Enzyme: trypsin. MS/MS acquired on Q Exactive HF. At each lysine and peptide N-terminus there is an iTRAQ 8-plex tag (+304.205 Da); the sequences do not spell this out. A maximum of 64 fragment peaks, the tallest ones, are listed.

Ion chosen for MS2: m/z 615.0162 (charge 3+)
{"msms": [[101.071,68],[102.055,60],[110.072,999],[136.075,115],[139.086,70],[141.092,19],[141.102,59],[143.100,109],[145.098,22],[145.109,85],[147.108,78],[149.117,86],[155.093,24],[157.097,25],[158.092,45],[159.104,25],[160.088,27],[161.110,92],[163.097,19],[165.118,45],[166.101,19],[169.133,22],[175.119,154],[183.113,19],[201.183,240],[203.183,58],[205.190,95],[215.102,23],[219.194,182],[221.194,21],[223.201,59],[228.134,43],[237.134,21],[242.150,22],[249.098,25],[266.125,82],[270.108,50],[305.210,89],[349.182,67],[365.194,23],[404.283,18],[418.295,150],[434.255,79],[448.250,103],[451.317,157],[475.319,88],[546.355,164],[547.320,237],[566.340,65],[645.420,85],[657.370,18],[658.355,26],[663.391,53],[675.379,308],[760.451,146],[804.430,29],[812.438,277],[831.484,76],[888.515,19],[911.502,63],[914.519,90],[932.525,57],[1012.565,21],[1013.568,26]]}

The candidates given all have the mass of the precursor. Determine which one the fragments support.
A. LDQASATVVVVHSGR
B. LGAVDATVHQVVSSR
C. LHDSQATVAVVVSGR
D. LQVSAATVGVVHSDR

Option B, LGAVDATVHQVVSSR.

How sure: almost certain
Fragment ions:
101.071  Imm-Q
110.072  Imm-H
158.092  y1-NH3
175.119  y1
215.102  internal VD
228.134  internal QV
237.134  internal VH
266.125  internal HQ
305.210  intact tag
349.182  y3
365.194  internal VHQ
418.295  b1
448.250  y4
475.319  b2
546.355  b3
547.320  y5
645.420  b4
657.370  y6-H2O
658.355  y6-NH3
675.379  y6
760.451  b5
812.438  y7
831.484  b6
911.502  y8
914.519  b7-H2O
932.525  b7
1012.565  y9
1013.568  y9 13C